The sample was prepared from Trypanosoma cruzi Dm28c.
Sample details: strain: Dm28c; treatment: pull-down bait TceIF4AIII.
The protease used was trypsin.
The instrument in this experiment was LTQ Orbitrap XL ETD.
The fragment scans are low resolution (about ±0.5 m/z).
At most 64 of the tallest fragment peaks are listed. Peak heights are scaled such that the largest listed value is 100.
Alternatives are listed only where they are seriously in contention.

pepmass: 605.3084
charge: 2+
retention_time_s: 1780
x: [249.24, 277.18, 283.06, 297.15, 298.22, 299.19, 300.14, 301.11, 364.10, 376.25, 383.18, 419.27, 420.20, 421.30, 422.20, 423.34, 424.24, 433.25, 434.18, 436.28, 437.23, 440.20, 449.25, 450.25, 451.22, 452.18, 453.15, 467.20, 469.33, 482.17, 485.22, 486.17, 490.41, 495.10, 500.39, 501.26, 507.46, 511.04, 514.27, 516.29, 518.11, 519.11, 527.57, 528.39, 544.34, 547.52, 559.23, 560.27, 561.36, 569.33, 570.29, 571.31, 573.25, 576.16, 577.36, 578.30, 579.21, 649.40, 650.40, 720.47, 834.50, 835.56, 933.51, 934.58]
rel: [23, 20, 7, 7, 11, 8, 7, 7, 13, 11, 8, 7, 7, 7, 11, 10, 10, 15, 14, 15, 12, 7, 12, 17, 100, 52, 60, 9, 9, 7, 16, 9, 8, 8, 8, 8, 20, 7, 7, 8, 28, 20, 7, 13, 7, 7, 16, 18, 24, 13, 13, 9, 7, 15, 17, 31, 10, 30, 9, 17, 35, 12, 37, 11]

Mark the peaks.
* 436.28 = y4+
* 578.30 = y6+ +AA
* 649.40 = y7+ +A
* 720.47 = y8+ +A
* 834.50 = y9+ +N
* 933.51 = y10+ +V
* 277.18 = b2+ +LY
* 376.25 = b3+ +V
* 490.41 = b4+ +N
* 561.36 = b5+ +A
* 419.27 = y4-NH3+
* 544.34 = b5-NH3+
* 249.24 = a2+
* 579.21 = y6+ isotope
* 650.40 = y7+ isotope
* 835.56 = y9+ isotope
* 934.58 = y10+ isotope

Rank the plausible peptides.
LYVNAAAASDSK (0.99)

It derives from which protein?
Heat shock protein (TCDM_05266, V5DFF3), residues 127 to 138.